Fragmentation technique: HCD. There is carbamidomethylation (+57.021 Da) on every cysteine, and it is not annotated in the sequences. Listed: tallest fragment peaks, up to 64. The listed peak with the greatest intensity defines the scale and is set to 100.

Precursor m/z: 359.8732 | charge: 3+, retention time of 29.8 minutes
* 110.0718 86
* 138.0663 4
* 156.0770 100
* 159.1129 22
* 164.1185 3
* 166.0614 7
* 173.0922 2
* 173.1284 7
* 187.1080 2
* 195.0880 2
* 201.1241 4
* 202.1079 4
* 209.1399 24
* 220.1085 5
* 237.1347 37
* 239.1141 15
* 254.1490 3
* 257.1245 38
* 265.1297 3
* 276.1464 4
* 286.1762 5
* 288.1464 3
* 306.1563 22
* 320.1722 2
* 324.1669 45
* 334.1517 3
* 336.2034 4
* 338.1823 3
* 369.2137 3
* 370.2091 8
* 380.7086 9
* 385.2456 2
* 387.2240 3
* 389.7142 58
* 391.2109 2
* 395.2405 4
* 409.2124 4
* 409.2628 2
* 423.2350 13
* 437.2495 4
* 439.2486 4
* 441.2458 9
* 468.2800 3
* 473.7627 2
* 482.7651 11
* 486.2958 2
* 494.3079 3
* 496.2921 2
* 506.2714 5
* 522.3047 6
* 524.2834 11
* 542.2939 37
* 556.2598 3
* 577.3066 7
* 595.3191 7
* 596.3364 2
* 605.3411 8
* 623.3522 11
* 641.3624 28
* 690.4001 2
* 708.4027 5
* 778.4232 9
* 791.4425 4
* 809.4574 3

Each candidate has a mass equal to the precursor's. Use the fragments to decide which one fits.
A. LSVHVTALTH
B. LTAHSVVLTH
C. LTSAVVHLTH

A, that is, LSVHVTALTH. b and y ions with a match: 13 for A, 7 for B and 5 for C.

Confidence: almost certain
Peak labels:
imm(H): 110.07
y1-H2O+: 138.07
y1+: 156.08
int. SV-CO: 159.11
int. TA: 173.09
a2+: 173.13
int. SV: 187.11
b2+: 201.12
int. VH-CO: 209.14
int. VH: 237.13
y2-H2O+: 239.11
y2+: 257.12
int. TAL: 286.18
int. SVH-H2O: 306.16
int. HVT-H2O: 320.17
int. SVH: 324.17
int. VHV: 336.20
int. HVT: 338.18
y3+: 370.21
y7-H2O++: 380.71
int. VTAL: 385.25
int. TALT: 387.22
y7++: 389.71
y4-H2O+: 423.24
b4+: 437.25
y8++: 439.25
y4+: 441.25
y9-H2O++: 473.76
y9++: 482.77
y5-H2O+: 524.28
y5+: 542.29
y6-H2O+: 623.35
y6+: 641.36
b7-H2O+: 690.40
b7+: 708.40
y7+: 778.42